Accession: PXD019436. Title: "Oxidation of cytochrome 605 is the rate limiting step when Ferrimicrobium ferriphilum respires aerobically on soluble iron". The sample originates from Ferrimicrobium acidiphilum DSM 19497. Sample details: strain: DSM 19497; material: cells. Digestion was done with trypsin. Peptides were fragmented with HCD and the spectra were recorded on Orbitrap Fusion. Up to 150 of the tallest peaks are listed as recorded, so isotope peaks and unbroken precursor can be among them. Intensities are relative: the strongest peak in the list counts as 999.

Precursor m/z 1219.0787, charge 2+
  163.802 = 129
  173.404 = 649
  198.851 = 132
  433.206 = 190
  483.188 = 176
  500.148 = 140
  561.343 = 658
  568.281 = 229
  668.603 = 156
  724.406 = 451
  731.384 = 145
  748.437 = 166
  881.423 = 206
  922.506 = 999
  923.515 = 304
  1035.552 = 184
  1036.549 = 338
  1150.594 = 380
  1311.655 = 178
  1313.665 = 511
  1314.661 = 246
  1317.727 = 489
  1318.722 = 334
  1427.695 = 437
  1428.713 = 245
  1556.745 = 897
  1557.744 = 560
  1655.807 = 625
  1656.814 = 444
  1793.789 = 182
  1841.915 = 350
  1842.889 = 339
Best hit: LGFDYWVENYNNPTYGPLFK - very high
Formula: C118H157N25O32; Monoisotopic mass: 2436.1426 Da; Precursor mass error: +0.1 ppm; Backbone bonds with an ion: 10 of 19; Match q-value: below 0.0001; Source protein: Periplasmic oligopeptide-binding protein (oppA, A0A0D8FXN5); Species: Ferrimicrobium acidiphilum; Neutral mass: 2436.143 Da
Explained peaks: b4 433.206, internal GFDY 483.188, y5 561.343, y6 724.406, b7 881.423, y8 922.506, y8 iso1 923.515, y9 1036.549, y10 1150.594, y11 1313.665, y11 iso1 1314.661, y12 1427.695, y13 1556.745, y13 iso1 1557.744, y14 1655.807, y14 iso1 1656.814